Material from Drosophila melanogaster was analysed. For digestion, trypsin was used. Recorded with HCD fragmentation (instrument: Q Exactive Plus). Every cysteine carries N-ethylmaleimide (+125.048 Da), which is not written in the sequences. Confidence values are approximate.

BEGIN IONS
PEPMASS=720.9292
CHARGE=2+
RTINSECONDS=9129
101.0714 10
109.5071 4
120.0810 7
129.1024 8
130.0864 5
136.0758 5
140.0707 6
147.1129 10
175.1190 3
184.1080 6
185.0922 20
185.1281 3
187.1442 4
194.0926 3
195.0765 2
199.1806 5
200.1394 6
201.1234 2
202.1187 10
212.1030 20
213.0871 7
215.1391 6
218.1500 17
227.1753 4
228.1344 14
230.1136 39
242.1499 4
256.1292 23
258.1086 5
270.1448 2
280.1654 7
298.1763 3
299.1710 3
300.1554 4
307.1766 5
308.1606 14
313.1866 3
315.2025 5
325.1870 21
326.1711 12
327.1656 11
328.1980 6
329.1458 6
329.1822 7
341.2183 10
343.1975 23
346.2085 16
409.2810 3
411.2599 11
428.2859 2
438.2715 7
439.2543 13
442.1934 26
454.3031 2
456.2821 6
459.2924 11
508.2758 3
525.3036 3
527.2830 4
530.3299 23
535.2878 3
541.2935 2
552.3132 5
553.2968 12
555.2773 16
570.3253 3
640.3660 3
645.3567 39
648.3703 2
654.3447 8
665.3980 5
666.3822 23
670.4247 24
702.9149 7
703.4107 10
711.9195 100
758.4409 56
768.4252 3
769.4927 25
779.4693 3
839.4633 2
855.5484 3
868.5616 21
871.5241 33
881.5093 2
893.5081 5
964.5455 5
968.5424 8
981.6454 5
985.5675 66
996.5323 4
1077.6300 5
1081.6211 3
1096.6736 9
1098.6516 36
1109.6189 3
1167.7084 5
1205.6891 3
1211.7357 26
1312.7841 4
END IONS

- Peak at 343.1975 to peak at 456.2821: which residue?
  Between the peaks lies a gap of 113.0846, matching leucine or isoleucine (L/I), for which the residue mass is 113.0841.

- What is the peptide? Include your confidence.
  QTLLNLLDALQAK (0.99)

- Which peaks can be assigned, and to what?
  {"y_1": 147.11, "y_2": 218.15, "y_3": 346.21, "y_4": 459.29, "y_5": 530.33, "y_6": 645.36, "y_7": 758.44, "y_8": 871.52, "y_9": 985.57, "y_10": 1098.65, "y_11": 1211.74, "y_12": 1312.78, "b_2": 230.11, "b_3": 343.20, "b_4": 456.28, "b_5": 570.33, "y_1-H2O": 129.10, "y_1-NH3": 130.09, "y_2-H2O": 200.14, "y_2-NH3": 201.12, "y_3-H2O": 328.20, "y_3-NH3": 329.18, "y_9-NH3": 968.54, "y_10-NH3": 1081.62, "b_2-H2O": 212.10, "b_2-NH3": 213.09, "b_3-H2O": 325.19, "b_3-NH3": 326.17, "b_4-H2O": 438.27, "b_4-NH3": 439.25, "b_5-H2O": 552.31, "b_5-NH3": 553.30, "b_6-H2O": 665.40, "b_6-NH3": 666.38, "b_7-NH3": 779.47, "b_8-H2O": 893.51, "b_9-H2O": 964.55, "b_10-H2O": 1077.63, "b_11-H2O": 1205.69, "a_1": 101.07, "a_2": 202.12, "a_3": 315.20, "a_4": 428.29, "parent-H2O 2+": 711.92, "AL internal": 185.13, "TL-CO internal": 187.14, "LL-CO internal": 199.18, "TL internal": 215.14, "LL internal": 227.18, "LN internal": 228.13, "LQ internal": 242.15, "LDA internal": 300.16, "ALQ internal": 313.19, "LLN internal": 341.22, "LLNL internal": 454.30}

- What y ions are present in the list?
  y1, y2, y3, y4, y5, y6, y7, y8, y9, y10, y11 and y12.